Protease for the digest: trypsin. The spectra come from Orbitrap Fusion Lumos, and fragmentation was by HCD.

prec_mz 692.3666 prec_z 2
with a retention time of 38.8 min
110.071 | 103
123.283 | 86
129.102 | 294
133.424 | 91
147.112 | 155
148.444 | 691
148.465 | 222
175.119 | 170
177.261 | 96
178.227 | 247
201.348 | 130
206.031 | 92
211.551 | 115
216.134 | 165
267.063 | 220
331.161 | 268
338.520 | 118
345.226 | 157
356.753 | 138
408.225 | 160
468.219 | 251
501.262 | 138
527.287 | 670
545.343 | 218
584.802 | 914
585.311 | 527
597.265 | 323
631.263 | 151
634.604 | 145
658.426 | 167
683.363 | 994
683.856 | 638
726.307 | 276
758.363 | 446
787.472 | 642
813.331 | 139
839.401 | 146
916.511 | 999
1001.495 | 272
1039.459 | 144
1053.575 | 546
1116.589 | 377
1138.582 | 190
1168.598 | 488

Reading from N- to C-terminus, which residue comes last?
R, that is, arginine.

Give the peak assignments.
175.119 is y1; 345.226 is y3; 545.343 is y5; 658.426 is y6; 787.472 is y7; 916.511 is y8; 1053.575 is y9; 527.287 is y9^2+; 1168.598 is y10; 584.802 is y10^2+; 216.134 is b2; 331.161 is b3; 468.219 is b4; 597.265 is b5; 726.307 is b6; 839.401 is b7; 1138.582 is b10; 683.363 is p-H2O^2+; 683.856 is p-NH3^2+; 110.071 is imm. H

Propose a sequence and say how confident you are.
SKDHEELSLVAR
Est. probability: 99%
Alternatives: none

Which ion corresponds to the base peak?
Peak m/z 916.511 -> y8: the last 8 residues (EELSLVAR), charge 1+.